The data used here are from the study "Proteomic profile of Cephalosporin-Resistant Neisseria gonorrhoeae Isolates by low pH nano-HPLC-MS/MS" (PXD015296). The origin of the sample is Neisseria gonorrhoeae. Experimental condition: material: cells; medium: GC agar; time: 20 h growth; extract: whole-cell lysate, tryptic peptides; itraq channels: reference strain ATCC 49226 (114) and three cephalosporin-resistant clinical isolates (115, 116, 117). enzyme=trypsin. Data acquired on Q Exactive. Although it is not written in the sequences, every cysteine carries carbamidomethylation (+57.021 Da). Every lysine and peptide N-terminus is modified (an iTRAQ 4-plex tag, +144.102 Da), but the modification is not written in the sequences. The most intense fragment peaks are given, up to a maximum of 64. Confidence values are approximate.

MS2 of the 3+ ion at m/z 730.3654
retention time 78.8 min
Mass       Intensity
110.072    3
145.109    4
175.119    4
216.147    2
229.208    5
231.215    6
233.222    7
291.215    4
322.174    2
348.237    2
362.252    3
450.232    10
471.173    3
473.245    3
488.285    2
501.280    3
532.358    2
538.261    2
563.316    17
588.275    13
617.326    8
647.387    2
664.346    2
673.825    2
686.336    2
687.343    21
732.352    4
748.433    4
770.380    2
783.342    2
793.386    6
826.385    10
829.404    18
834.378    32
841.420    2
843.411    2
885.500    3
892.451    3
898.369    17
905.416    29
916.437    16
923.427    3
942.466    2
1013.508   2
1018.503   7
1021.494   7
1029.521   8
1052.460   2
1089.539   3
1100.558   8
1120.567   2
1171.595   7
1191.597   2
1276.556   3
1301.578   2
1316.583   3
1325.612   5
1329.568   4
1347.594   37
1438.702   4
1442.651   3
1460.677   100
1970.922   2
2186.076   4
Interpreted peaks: intact tag at 145.109; y1 at 175.119; int(PDEE) at 471.173; b3 at 473.245; y4 at 488.285; b4 at 588.275; y5 at 617.326; b5 at 687.343; y6 at 732.352; b6-CH4SO at 770.380; y7 at 829.404; b6 at 834.378; b7-CH4SO at 841.420; b7 at 905.416; y8 at 916.437; b8 at 1018.503; y9 at 1029.521; b9 at 1089.539; y10 at 1100.558; y11 at 1171.595
Peptide: VNDDVM[Oxidation]ALAALSPDEEIAR (firm)
Mods: oxidation on M6
Elemental formula: C89[13C]3H153N24[15N]O34S
Calculated monoisotopic mass: 2188.0803 Da
Intensity explained: 39%
Bond coverage: 14 of 18
Protein's organism: Neisseria gonorrhoeae
Neutral mass: 2188.074 Da
Looks chimeric with: AVGEYEVEVALHTDAVAK/3 at m/z 730.40, with y1 at 291.215; y2 at 362.252; b4 at 501.280; y4 at 532.358; y5 at 647.387; b5 at 664.346; y6 at 748.433; b6 at 793.386; b7 at 892.451; b8 at 1021.494; b9 at 1120.567; b10 at 1191.597